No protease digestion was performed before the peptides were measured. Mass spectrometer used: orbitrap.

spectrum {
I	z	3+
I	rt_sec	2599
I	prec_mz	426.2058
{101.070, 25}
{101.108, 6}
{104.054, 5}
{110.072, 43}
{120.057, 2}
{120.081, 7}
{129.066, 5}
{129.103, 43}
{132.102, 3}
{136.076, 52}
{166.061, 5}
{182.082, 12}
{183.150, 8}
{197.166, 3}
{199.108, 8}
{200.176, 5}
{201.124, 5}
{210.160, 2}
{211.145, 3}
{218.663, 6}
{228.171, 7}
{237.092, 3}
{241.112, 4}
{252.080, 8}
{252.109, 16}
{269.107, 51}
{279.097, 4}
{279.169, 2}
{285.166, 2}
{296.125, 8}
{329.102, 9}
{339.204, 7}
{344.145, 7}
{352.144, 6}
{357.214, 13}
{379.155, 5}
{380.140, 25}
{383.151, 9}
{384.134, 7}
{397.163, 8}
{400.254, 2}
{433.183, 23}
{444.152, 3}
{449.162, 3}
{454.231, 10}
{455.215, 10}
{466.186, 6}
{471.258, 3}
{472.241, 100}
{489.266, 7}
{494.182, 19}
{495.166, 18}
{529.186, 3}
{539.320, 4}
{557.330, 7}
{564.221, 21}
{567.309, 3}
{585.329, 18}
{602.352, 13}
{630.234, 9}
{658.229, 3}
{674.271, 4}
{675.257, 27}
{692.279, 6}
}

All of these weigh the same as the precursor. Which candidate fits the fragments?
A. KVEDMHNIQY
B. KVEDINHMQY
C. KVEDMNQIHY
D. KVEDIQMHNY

Best fit: D
Matching the b and y ions to the spectrum gives 4 for A, 6 for B, 4 for C and 9 for D.

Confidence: confident, 99%
Fragment matches:
- b4, 472.24
- Imm-Y, 136.08
- MH internal, 269.11
- Imm-H, 110.07
- y5-NH3, 675.26
- Imm-Q, 101.07
- y3, 433.18
- y4, 564.22
- b5, 585.33
- HN internal, 252.11
- b3, 357.21
- y1, 182.08
- b4-NH3, 455.22
- b4-H2O, 454.23
- MHN internal, 383.15
- QMH internal, 397.16
- y2, 296.13
- b2, 228.17
- a5, 557.33
- VED internal, 344.15
- b3-H2O, 339.20
- y5, 692.28
- a1, 101.11
- Imm-M, 104.05
- a2, 200.18
- MH-CO internal, 241.11
- y2-NH3, 279.10
- b2-NH3, 211.15
- b5-H2O, 567.31
- b2-H2O, 210.16